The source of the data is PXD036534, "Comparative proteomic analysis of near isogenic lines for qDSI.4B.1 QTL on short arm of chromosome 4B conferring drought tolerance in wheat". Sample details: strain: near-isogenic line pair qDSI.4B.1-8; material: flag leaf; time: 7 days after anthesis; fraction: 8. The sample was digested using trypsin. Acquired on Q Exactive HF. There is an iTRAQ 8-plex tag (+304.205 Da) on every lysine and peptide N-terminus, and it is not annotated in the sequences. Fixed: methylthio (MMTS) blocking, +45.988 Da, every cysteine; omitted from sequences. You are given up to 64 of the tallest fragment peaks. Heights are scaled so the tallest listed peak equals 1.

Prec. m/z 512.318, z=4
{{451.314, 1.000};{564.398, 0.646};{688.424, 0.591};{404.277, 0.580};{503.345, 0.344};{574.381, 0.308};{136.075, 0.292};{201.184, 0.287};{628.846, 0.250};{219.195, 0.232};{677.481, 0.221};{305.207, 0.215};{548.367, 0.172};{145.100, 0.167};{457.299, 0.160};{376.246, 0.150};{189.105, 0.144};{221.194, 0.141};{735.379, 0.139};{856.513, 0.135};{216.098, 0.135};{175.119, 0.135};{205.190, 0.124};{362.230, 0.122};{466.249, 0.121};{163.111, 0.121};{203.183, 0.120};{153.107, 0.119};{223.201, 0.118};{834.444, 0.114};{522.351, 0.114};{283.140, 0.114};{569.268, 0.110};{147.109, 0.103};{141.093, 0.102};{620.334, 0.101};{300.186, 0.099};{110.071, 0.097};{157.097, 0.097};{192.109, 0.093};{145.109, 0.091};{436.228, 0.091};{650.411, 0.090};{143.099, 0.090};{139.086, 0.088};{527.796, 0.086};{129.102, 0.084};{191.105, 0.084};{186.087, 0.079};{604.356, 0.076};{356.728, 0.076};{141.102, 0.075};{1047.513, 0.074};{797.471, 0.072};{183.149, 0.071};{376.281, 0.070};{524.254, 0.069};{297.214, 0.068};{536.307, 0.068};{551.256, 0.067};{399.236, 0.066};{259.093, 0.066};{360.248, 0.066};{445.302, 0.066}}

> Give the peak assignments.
{"451.314": "y1+", "564.398": "y2+", "677.481": "y3+", "404.277": "b1+", "503.345": "b2+", "574.381": "b3+", "688.424": "b4+", "856.513": "b6+", "376.281": "a1+", "283.140": "ANP internal", "305.207": "whole tag"}

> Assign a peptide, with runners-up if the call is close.
VVANPANTNALILK - very high